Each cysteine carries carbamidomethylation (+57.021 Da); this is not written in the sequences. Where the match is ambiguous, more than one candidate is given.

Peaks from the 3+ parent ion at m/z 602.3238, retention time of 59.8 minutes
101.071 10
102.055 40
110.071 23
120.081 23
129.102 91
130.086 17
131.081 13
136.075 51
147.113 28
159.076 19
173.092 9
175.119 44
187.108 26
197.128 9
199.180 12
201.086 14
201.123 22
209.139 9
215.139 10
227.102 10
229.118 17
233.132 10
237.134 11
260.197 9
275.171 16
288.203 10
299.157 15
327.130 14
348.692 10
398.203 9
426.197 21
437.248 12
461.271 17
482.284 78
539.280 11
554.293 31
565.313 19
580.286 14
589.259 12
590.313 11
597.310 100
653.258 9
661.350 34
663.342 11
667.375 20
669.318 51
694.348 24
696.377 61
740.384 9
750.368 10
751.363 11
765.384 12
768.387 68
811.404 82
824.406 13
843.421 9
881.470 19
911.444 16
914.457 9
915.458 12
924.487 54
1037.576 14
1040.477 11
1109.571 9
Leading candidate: DVKPDNVLLDVN[+0.9840]GHIR, probability 0.99
PTMs: deamidation on N12; Chemical formula: C78H129N23O26; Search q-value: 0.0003; From protein: Serine/threonine-protein kinase MRCK gamma (CDC42BPG, Q6DT37); Protein positions: 195-210; Measured neutral mass: 1803.950 Da; Residues whose order the peaks leave open: D1-N6, G13-H14
Assigned peaks:
101.071 10 n/a
102.055 40 n/a
110.071 23 Imm-H
120.081 23 n/a
129.102 91 n/a
130.086 17 n/a
131.081 13 n/a
136.075 51 n/a
147.113 28 n/a
159.076 19 n/a
173.092 9 n/a
175.119 44 y1
187.108 26 a2
197.128 9 n/a
199.180 12 n/a
201.086 14 n/a
201.123 22 int. LD-CO
209.139 9 n/a
215.139 10 n/a
227.102 10 n/a
229.118 17 int. LD
233.132 10 y4-NH3^2+
237.134 11 n/a
260.197 9 n/a
275.171 16 n/a
288.203 10 y2
299.157 15 y5^2+
327.130 14 int. PDN
348.692 10 y6^2+
398.203 9 n/a
426.197 21 int. PDNV
437.248 12 n/a
461.271 17 n/a
482.284 78 y4
539.280 11 int. PDNVL
554.293 31 n/a
565.313 19 n/a
580.286 14 y5-NH3
589.259 12 n/a
590.313 11 n/a
597.310 100 y5
653.258 9 n/a
661.350 34 n/a
663.342 11 n/a
667.375 20 n/a
669.318 51 b6
694.348 24 n/a
696.377 61 y6
740.384 9 n/a
750.368 10 n/a
751.363 11 b7-NH3
765.384 12 n/a
768.387 68 b7
811.404 82 y7
824.406 13 n/a
843.421 9 n/a
881.470 19 b8
911.444 16 n/a
914.457 9 n/a
915.458 12 n/a
924.487 54 y8
1037.576 14 y9
1040.477 11 n/a
1109.571 9 b10

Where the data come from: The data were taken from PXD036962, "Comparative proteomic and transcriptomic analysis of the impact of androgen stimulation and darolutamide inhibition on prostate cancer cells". The biological source of the sample is Homo sapiens. Sample conditions: strain: VCaP; material: prostate cancer cell line. The peptides come from proteins digested with trypsin. These are HCD spectra acquired on Q Exactive Plus.